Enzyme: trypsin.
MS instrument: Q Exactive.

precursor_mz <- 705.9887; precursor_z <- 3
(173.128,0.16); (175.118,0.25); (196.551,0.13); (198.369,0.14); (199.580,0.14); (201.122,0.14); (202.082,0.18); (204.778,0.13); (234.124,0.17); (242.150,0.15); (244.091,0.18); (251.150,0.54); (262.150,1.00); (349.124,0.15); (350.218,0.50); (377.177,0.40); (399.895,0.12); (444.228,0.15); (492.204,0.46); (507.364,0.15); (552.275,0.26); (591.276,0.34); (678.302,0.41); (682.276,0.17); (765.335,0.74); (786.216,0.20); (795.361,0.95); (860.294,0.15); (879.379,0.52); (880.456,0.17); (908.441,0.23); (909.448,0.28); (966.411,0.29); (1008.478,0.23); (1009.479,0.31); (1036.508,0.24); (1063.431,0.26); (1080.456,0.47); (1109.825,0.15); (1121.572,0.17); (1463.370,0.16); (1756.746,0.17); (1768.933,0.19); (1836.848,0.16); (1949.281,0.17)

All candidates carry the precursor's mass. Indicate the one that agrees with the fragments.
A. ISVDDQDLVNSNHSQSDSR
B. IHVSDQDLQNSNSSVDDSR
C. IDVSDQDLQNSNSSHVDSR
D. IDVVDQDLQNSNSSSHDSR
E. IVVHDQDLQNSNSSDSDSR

The answer is B. Ion types: b and y; matched: 4 for A, 16 for B, 3 for C, 3 for D and 3 for E.

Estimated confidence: near certain
Fragment matches:
- y1, 175.118
- y2, 262.150
- y3, 377.177
- y4, 492.204
- y5, 591.276
- y6, 678.302
- y7, 765.335
- y8, 879.379
- y9, 966.411
- y10, 1080.456
- b2, 251.150
- b3, 350.218
- b5, 552.275
- b7, 795.361
- b8, 908.441
- b9, 1036.508
- y10-NH3, 1063.431
- a8, 880.456
- internal-NS, 202.082
- internal-LQ, 242.150
- internal-DQ, 244.091